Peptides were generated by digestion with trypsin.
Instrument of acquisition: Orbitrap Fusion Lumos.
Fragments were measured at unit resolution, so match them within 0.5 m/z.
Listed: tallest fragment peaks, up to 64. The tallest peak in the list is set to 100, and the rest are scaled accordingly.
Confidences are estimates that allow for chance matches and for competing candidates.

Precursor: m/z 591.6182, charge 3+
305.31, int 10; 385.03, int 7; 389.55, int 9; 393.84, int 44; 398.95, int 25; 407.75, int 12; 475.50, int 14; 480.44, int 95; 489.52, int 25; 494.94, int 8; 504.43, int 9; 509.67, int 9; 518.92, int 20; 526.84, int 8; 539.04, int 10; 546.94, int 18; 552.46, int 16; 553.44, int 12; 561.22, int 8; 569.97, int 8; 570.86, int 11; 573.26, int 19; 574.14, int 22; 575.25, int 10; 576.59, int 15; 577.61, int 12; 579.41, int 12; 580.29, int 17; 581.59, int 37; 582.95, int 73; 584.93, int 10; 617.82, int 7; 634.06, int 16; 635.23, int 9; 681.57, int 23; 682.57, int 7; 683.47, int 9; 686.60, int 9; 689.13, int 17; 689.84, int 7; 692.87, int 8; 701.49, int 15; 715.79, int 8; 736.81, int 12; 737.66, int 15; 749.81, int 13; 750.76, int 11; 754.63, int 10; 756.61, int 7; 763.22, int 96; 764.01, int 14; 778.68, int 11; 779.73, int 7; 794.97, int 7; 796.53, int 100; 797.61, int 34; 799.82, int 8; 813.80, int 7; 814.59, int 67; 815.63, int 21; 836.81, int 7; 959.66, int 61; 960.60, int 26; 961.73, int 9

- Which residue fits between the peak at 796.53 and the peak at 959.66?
  The spacing of 163.13 matches tyrosine (Y), whose residue mass is 163.06.

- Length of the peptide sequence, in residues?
  A total of 14 residues.

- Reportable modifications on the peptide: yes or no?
  No modifications to list.

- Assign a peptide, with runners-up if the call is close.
  TFVHESIYDEYIEK
Probability correct: 0.99
Other possibilities: -

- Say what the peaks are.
  y(6)	796.53
y(12)^2+	763.22
y(7)^2+	480.44
b(7)	814.59
y(7)	959.66
y(6) M+1	797.61
y(7) M+1	960.60
b(8)^2+	489.52
y(6)^2+ or b(7)-H2O^2+	398.95
y(5)	681.57
b(7) M+1	815.63
b(9)^2+	546.94
y(4)	552.46
b(6)	701.49
b(12)^2+	749.81
b(6)-H2O	683.47
b(11)^2+	692.87
y(13)^2+	836.81
y(5) M+1	682.57

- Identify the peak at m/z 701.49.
  The peak at m/z 701.49 is b(6): the first 6 residues (TFVHES), charge 1+.